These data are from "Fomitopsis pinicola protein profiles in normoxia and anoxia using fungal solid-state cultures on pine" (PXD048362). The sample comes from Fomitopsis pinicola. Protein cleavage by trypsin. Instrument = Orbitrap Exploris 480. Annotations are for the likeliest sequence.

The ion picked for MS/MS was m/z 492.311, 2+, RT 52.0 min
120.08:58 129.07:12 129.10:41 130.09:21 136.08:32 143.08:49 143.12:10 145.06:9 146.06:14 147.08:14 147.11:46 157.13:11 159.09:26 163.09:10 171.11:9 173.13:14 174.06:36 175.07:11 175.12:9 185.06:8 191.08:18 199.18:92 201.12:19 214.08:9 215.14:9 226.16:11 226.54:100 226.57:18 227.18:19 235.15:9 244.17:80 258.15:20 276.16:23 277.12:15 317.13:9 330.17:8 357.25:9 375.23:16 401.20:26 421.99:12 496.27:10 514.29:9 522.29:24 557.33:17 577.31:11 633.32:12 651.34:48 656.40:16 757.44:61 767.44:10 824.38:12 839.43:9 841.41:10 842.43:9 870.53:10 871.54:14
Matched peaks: 129.10 is y1-H2O | 130.09 is y1-NH3 | 147.11 is y1 | 199.18 is a2 | 226.16 is y2-H2O | 227.18 is b2 | 244.17 is y2 | 330.17 is internal TVE | 357.25 is y3 | 401.20 is internal TVEA | 557.33 is y5 | 656.40 is y6 | 757.44 is y7 | 870.53 is y8
Best candidate: ILTVEALPK 99%
Chemical formula: C46H82N10O13
Theoretical neutral mass: 982.6063 Da
Explained intensity: 37%
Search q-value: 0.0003